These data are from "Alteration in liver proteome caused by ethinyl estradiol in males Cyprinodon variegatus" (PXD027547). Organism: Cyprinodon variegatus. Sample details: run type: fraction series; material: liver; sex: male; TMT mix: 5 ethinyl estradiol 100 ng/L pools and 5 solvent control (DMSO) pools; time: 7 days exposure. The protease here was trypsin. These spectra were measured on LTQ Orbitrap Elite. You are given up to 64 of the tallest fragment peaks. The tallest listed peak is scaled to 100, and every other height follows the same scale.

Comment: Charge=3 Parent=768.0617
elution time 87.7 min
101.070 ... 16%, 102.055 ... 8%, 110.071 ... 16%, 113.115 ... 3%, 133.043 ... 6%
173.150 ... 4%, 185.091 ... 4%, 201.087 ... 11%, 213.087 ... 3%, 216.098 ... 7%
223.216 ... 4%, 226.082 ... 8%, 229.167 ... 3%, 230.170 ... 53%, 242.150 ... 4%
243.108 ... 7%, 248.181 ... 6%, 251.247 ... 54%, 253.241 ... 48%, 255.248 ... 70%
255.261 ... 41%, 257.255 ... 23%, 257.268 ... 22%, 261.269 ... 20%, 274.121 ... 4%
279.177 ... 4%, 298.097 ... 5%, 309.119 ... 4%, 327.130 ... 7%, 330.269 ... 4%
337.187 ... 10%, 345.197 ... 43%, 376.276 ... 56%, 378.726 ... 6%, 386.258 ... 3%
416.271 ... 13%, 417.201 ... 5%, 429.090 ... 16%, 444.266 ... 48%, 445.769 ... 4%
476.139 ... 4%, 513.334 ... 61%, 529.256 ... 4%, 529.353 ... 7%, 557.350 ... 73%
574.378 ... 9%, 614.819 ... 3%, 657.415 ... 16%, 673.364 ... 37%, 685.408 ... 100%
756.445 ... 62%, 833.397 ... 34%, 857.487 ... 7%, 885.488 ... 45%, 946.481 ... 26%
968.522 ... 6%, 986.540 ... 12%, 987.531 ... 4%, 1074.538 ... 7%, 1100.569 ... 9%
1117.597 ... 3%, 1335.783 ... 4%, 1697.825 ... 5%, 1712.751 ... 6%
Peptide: (tmt)-DVLQAETNQQLC(cam)C(cam)HK(tmt) 0.99
Modified residues: a TMT 6/10/11-plex tag on the N-terminus, carbamidomethylation on C12, carbamidomethylation on C13 and a TMT 6/10/11-plex tag on K15
Elemental formula: C90[13C]8H162N26[15N]2O31S2
Theoretical neutral mass: 2301.1611 Da
Mass error: +0.9 ppm
Intensity explained: 67%
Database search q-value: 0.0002
Neutral mass: 2301.163 Da
Order not fixed by the main ion series: none
Peak labels:
101.070 ... 16% <immonium Q>, 102.055 ... 8% <immonium E>, 110.071 ... 16% <immonium H>, 113.115 ... 3% <none>, 133.043 ... 6% <immonium C(cam)>
173.150 ... 4% <none>, 185.091 ... 4% <none>, 201.087 ... 11% <int AE>, 213.087 ... 3% <none>, 216.098 ... 7% <int TN>
223.216 ... 4% <none>, 226.082 ... 8% <none>, 229.167 ... 3% <none>, 230.170 ... 53% <cleaved tag>, 242.150 ... 4% <int LQ>
243.108 ... 7% <int NQ>, 248.181 ... 6% <none>, 251.247 ... 54% <none>, 253.241 ... 48% <none>, 255.248 ... 70% <none>
255.261 ... 41% <none>, 257.255 ... 23% <none>, 257.268 ... 22% <none>, 261.269 ... 20% <none>, 274.121 ... 4% <int LC(cam)>
279.177 ... 4% <none>, 298.097 ... 5% <int C(cam)H>, 309.119 ... 4% <none>, 327.130 ... 7% <none>, 330.269 ... 4% <none>
337.187 ... 10% <y3^2>, 345.197 ... 43% <b1>, 376.276 ... 56% <y1>, 378.726 ... 6% <none>, 386.258 ... 3% <none>
416.271 ... 13% <a2>, 417.201 ... 5% <y4^2>, 429.090 ... 16% <none>, 444.266 ... 48% <b2>, 445.769 ... 4% <none>
476.139 ... 4% <none>, 513.334 ... 61% <y2>, 529.256 ... 4% <y6-17^2>, 529.353 ... 7% <a3>, 557.350 ... 73% <b3>
574.378 ... 9% <none>, 614.819 ... 3% <none>, 657.415 ... 16% <a4>, 673.364 ... 37% <y3>, 685.408 ... 100% <b4>
756.445 ... 62% <b5>, 833.397 ... 34% <y4>, 857.487 ... 7% <none>, 885.488 ... 45% <b6>, 946.481 ... 26% <y5>
968.522 ... 6% <b7-18>, 986.540 ... 12% <b7>, 987.531 ... 4% <none>, 1074.538 ... 7% <y6>, 1100.569 ... 9% <b8>
1117.597 ... 3% <none>, 1335.783 ... 4% <none>, 1697.825 ... 5% <none>, 1712.751 ... 6% <none>